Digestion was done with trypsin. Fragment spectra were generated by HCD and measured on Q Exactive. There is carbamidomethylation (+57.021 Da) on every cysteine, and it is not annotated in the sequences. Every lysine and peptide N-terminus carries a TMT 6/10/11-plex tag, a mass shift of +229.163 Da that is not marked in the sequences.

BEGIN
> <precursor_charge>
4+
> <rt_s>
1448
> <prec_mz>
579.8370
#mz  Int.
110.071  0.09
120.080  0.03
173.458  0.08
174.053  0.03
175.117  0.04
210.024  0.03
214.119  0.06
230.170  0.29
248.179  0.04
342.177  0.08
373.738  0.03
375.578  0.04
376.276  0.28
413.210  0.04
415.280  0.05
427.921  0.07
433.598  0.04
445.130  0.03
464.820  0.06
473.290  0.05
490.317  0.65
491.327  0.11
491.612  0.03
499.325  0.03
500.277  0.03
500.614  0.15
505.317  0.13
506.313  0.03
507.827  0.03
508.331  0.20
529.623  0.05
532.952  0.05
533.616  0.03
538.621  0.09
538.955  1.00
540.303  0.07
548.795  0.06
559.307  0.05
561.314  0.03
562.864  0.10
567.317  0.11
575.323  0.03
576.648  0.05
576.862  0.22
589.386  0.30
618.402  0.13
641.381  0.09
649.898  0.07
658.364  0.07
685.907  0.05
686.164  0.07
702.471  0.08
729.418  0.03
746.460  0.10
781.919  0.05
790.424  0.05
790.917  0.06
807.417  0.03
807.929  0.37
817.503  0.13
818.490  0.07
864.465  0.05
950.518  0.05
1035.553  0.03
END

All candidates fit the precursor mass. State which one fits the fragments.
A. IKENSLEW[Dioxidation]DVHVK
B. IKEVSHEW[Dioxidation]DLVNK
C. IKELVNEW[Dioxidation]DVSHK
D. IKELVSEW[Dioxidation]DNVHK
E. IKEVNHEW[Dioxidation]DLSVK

(B)
The b and y ions that match come to 2 for A, 17 for B, 2 for C, 2 for D and 3 for E.

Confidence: 0.90
Annotated peaks:
110.07,H immonium
214.12,int(VN)
230.17,cleaved tag
376.28,y1
415.28,b3(2+)
427.92,b7(3+)
464.82,b4(2+)
473.29,y2-NH3
490.32,y2
499.33,b5-H2O(2+)
500.61,b8(3+)
508.33,b5(2+)
538.96,b9(3+)
575.32,p-H2O(4+)
576.65,b10(3+)
576.86,b6(2+)
589.39,y3
641.38,b7(2+)
702.47,y4
807.93,b9(2+)
817.50,y5
864.47,b10(2+)
1035.55,y6